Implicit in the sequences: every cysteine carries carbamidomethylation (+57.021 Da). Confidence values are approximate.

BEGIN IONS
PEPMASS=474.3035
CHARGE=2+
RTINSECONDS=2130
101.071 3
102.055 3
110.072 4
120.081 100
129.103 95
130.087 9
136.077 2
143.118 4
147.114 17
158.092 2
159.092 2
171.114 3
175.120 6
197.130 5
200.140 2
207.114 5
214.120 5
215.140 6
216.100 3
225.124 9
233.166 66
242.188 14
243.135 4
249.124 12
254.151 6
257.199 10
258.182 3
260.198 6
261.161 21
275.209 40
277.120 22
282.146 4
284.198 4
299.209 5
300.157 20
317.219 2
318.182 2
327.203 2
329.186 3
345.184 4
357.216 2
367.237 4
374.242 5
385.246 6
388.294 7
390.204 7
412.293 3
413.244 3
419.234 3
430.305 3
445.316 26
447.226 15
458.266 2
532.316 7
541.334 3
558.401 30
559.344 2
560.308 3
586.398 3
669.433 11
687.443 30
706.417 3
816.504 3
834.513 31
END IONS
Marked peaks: y1 +K = 147.114, y2 +K = 275.209, y3 +L = 388.294, y4 +G = 445.316, y5 +L = 558.401, y6 +E = 687.443, y7 +F = 834.513, b2 +IF = 261.161, b3 +E = 390.204, b5 +LG = 560.308, y1-H2O = 129.103, y1-NH3 = 130.087, y2-H2O = 257.199, y2-NH3 = 258.182, y6-H2O = 669.433, y7-H2O = 816.504, a2 = 233.166, a5 = 532.316, internal LG-CO = 143.118, internal LG = 171.114, internal EL-CO = 215.140, internal EL-H2O = 225.124, internal LK = 242.188, internal EL = 243.135, internal FE-CO = 249.124, internal FE = 277.120, internal ELG-H2O = 282.146, internal LGL = 284.198, internal GLK = 299.209, internal ELG = 300.157, internal LGLK = 412.293, internal ELGL = 413.244, internal FELG = 447.226, imm E = 102.055, imm F = 120.081
First choice: IFELGLKK
Certainty: high
PTMs: none
Formula: C46H78N10O11
Precursor error: +7.7 ppm
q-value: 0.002
Protein: Cleavage stimulation factor subunit 3 (CSTF3, Q12996)
Location: 432-439
Protein's organism: Homo sapiens
Neutral mass: 946.592 Da

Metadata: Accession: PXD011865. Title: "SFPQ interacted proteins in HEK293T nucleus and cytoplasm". Sample organism: Homo sapiens. Recorded for this sample: strain: HEK293T; material: cytoplasmic fraction; extract: anti-SFPQ immunoprecipitation. enzyme=trypsin. Which instrument and fragmentation? LTQ Orbitrap Elite and HCD.